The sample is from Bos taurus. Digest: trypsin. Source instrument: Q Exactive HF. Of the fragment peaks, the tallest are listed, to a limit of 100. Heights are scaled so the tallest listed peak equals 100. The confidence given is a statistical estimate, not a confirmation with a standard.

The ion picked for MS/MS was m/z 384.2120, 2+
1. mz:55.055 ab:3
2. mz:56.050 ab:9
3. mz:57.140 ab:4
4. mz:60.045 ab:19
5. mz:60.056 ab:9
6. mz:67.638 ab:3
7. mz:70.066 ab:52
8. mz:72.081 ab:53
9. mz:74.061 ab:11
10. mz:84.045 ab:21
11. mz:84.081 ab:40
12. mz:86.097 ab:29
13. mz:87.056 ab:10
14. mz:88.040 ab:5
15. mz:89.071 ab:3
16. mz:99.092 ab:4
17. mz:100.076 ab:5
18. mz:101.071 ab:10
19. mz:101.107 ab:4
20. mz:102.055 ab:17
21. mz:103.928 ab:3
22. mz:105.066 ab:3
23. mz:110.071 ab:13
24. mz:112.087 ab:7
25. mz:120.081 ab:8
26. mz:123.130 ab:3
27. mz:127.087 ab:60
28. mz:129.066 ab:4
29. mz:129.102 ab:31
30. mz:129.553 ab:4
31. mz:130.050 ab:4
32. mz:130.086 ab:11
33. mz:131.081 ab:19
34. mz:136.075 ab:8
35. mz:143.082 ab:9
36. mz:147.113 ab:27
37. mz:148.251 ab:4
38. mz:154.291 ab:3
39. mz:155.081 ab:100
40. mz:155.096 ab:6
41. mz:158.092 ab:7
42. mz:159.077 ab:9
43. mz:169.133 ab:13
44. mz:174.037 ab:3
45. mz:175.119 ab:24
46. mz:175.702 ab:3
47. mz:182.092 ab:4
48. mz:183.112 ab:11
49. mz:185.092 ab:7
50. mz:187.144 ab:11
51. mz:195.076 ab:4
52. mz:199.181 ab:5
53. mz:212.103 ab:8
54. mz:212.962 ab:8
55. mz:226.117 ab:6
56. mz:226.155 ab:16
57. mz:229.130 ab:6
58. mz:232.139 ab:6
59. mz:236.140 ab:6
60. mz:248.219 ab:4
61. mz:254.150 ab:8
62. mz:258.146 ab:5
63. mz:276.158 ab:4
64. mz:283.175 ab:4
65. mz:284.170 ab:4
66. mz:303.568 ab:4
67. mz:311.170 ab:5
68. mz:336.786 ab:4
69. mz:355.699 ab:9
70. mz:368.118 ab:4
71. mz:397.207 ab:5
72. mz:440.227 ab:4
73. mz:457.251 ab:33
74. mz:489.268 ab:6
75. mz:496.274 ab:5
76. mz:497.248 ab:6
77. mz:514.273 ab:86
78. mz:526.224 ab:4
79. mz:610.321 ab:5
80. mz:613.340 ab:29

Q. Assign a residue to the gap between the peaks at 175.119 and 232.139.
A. The separation is 57.020, consistent with glycine (G) at residue mass 57.021.

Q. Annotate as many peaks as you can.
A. 175.119 = y1 | 232.139 = y2 | 457.251 = y4 | 229.130 = y4++ | 514.273 = y5 | 613.340 = y6 | 355.699 = y7++ | 155.081 = b2 | 254.150 = b3 | 311.170 = b4 | 158.092 = y1-NH3 | 440.227 = y4-NH3 | 497.248 = y5-NH3 | 236.140 = b3-H2O | 127.087 = a2 | 226.155 = a3 | 283.175 = a4 | 226.117 = int PQ | 70.066 = imm. P | 72.081 = imm. V | 84.045 = imm. Q-NH3 | 101.071 = imm. Q | 112.087 = imm. R-NH3

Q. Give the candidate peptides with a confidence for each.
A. GPVGPQGR (0.99)